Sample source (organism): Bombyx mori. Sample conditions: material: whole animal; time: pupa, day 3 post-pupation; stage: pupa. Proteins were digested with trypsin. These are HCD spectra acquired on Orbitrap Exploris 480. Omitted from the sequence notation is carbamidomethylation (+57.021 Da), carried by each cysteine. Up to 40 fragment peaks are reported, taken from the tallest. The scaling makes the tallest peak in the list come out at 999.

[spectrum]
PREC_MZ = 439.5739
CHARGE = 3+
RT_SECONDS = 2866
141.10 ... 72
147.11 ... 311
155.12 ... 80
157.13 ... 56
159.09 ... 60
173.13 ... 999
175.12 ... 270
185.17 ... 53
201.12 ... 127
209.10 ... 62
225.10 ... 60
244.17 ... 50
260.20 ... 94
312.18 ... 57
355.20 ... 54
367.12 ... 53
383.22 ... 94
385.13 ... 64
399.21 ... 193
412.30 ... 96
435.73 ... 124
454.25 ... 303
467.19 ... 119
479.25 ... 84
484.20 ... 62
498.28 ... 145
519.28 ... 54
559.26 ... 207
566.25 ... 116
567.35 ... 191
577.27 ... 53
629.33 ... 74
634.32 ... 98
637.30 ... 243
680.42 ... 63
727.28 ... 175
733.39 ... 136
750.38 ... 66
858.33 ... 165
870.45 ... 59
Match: HAEEVALLAAHR [99%]
Mods: none
Elemental formula: C57H93N19O17
Theoretical neutral mass: 1315.6997 Da
Error: +0.1 ppm
Cleavages seen: 9 of 11
Peak assignments: 175.12 = y1; 209.10 = b2; 312.18 = y2; 383.22 = y3; 454.25 = y4; 467.19 = b4; 566.25 = b5; 637.30 = b6; 680.42 = y6; 750.38 = b7